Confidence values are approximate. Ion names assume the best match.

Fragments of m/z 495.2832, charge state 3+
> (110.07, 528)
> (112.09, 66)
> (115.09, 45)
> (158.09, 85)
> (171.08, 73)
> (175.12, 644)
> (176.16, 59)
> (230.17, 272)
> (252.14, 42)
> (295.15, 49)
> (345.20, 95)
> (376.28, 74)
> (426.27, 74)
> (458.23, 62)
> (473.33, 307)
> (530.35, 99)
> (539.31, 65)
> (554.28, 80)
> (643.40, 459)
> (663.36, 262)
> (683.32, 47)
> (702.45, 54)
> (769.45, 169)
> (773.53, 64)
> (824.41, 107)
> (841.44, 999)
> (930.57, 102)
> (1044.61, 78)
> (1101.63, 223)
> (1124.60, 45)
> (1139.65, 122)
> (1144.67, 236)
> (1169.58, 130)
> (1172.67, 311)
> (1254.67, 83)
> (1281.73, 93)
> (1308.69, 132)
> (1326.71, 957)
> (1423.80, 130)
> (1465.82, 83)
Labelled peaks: y1 +R at 175.12, y5 at 554.28, y6 +E at 683.32, y8 +K[TMT6plex]V at 1139.65, b1 +[TMT6plex]-D at 345.20, b2 +K[TMT6plex] at 702.45, b4 +VE at 930.57, b5 +N at 1044.61, b6 +G at 1101.63, b7 +A at 1172.67, y1-17 at 158.09, y2-17 at 295.15, a3 at 773.53, a7 at 1144.67, imm(H) at 110.07, imm(R-17) at 112.09, whole tag at 230.17
Proposed peptide: [TMT6plex]-DK[TMT6plex]VENGAHR (99%)
Mods: a TMT 6/10/11-plex tag on the N-terminus and a TMT 6/10/11-plex tag on K2 | Molecular formula: C57[13C]8H108N18[15N]2O19 | Theoretical neutral mass: 1482.8309 Da | Share of listed intensity explained: 40% | From protein: RRM domain-containing protein (NEMVEDRAFT_v1g119483, A7SIF0) | Location: 74-82 | Order not fixed by the main ion series: none

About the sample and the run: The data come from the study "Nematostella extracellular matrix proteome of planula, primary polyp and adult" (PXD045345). This one is from Nematostella vectensis. The sample: material: decellularized mesoglea (extracellular matrix). Digest: trypsin. Run on Q Exactive.